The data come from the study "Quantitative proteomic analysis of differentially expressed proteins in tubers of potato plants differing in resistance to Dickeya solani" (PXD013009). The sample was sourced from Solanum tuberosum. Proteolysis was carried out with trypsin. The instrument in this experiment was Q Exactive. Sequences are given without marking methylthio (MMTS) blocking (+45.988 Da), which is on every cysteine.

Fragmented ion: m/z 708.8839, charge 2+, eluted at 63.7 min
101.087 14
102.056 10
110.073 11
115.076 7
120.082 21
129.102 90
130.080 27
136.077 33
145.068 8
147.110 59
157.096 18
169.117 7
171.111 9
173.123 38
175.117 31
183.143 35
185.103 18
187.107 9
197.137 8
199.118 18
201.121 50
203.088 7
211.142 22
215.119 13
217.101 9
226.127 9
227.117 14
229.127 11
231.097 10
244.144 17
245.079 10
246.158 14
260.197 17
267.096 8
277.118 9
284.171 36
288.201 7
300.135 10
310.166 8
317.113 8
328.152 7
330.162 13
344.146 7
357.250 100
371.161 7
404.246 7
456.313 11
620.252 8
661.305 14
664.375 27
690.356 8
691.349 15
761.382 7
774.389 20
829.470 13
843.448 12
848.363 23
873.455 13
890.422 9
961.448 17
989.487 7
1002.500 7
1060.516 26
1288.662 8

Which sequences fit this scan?
KSSDSDIDIVPLK - 99%

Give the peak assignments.
y_2 260.20, y_3 357.25, y_4 456.31, y_12 1288.66, b_6 620.25, b_8 848.36, b_9 961.45, b_10 1060.52, y_1-H2O 129.10

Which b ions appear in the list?
b6, b8, b9 and b10.

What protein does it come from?
Aspartic proteinase (KY290_004195, A0ABQ7WV23), residues 82 to 94 (not unique: other genes encoding it, 3).

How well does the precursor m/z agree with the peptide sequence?
The calculated m/z is 708.8827, so the error is +1.7 ppm.